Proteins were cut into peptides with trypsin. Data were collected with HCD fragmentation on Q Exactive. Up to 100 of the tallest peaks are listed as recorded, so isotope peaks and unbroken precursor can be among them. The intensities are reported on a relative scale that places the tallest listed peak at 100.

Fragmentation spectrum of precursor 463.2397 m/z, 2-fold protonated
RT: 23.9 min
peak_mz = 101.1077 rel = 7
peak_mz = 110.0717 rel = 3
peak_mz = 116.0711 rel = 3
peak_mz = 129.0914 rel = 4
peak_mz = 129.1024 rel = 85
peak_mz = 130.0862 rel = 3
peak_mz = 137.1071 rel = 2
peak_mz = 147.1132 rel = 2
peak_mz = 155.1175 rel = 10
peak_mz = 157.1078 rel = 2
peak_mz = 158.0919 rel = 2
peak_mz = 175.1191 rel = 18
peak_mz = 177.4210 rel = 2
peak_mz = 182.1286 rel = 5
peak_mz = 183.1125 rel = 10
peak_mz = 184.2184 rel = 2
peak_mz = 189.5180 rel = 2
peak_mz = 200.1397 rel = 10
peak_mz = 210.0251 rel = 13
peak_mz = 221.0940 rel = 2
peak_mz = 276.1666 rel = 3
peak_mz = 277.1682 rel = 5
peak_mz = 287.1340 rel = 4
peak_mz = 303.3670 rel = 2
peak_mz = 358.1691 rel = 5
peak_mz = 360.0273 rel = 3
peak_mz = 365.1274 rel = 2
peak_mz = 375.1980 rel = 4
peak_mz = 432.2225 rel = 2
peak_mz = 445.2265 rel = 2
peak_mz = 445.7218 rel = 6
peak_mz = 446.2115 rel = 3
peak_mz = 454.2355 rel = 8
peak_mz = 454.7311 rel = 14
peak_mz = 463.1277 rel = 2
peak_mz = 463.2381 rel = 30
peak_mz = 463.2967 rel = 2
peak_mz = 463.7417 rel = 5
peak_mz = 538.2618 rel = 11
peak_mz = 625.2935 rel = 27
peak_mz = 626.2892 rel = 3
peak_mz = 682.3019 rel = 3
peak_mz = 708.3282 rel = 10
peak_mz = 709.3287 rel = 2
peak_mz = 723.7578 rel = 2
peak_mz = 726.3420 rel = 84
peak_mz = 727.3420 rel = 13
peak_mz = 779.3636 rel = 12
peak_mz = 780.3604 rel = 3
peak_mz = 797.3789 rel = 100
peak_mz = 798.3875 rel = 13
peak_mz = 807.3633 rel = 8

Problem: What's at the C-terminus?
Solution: R, arginine.

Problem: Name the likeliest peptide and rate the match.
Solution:
1) KATSYAER (prob. 99%)

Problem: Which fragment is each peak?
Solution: 101.1077 = a1; 157.1078 = y1-H2O; 158.0919 = y1-NH3; 175.1191 = y1; 182.1286 = b2-H2O; 183.1125 = b2-NH3; 200.1397 = b2; 287.1340 = y2-NH3; 358.1691 = y3-NH3; 375.1980 = y3; 454.2355 = precursor-H2O++; 454.7311 = precursor-NH3++; 463.2381 = precursor++; 463.7417 = precursor++ isotope; 538.2618 = y4; 625.2935 = y5; 708.3282 = y6-H2O; 709.3287 = y6-H2O isotope; 726.3420 = y6; 727.3420 = y6 isotope; 779.3636 = y7-H2O; 780.3604 = y7-H2O isotope; 797.3789 = y7; 798.3875 = y7 isotope

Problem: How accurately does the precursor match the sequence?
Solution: Theoretical m/z 463.2405; mass error -1.8 ppm.